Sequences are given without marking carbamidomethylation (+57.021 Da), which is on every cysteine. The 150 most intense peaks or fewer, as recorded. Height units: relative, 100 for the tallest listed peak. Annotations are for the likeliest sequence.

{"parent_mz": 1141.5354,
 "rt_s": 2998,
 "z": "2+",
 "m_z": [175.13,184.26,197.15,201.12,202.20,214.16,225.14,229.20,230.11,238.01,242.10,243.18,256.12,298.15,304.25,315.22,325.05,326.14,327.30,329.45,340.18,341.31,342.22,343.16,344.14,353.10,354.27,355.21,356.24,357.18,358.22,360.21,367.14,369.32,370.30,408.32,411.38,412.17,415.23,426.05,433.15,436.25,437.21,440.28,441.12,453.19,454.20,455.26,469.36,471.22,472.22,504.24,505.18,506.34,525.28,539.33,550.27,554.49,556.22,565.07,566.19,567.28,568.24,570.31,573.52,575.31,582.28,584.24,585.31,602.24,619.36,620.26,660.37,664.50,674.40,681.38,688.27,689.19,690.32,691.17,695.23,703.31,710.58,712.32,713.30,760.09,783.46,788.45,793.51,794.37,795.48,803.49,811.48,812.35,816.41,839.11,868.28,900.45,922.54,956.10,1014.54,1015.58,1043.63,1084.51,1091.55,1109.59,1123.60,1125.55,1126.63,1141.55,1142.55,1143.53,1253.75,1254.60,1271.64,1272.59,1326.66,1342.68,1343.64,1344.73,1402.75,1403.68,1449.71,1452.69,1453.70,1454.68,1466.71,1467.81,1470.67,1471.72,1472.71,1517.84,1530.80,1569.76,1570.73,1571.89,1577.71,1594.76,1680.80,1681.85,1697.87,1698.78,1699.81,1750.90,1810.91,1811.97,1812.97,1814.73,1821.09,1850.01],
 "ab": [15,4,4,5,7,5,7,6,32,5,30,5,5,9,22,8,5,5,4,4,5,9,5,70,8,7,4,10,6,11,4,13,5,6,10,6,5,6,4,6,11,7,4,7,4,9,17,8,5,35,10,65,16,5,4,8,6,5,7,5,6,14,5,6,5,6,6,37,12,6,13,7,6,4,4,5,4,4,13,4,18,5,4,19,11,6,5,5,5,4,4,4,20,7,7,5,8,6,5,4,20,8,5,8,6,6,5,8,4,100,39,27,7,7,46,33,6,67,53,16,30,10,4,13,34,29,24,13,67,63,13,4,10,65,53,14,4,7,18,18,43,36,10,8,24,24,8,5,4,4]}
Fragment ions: y1 at 175.13; y2 at 304.25; y3 at 433.15; y4 at 504.24; y5 at 619.36; y6 at 690.32; y7 at 803.49; y8 at 900.45; y11 at 1272.59; y12 at 1343.64; y14 at 1570.73; y15 at 1698.78; y19++ at 1084.51; b2 at 230.11; b3 at 343.16; b4 at 471.22; b5 at 584.24; b6 at 712.32; b7 at 811.48; b17 at 1850.01; y3-H2O at 415.23; y5-NH3 at 602.24; y10-H2O at 1125.55; y11-H2O at 1254.60; y15-H2O at 1680.80; b3-H2O at 325.05; b4-H2O at 453.19; b4-NH3 at 454.20; b5-NH3 at 567.28; b7-H2O at 793.51; b8-NH3 at 922.54; a2 at 202.20; a3 at 315.22; a7 at 783.46; a16 at 1750.90; b4 13C at 472.22; y4 13C at 505.18; b5-NH3 13C at 568.24; b5 13C at 585.31; y5 13C at 620.26; y6 13C at 691.17; b6 13C at 713.30; b7 13C at 812.35; y10-H2O 13C at 1126.63; y12 13C at 1344.73; y14 13C at 1571.89; y15-H2O 13C at 1681.85; y15 13C at 1699.81
Match: NDLQLQVQAEQDN[Ammonia-loss]LADAEER (prob. 0.55); or NDLQLQVQAEQ[Ammonia-loss]DNLADAEER (prob. 0.15)
The fragments leave the site open.

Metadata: The sample was obtained from Homo sapiens. Label-free proteomic profiling of healthy human skeletal muscle biopsies from two groups, to describe molecular differences in muscle under physiological conditions. The proteomes of the two groups were compared as part of a combined morphological, transcriptomic and proteomic study. Recorded for this sample: material: skeletal muscle biopsy; clinical group: healthy (no neuromuscular disorder); extract: whole tissue protein lysate, tryptic digest. The peptides result from digestion with trypsin. Instrument: Orbitrap Fusion Lumos, HCD. Expect fragment mass errors of up to 0.5 m/z.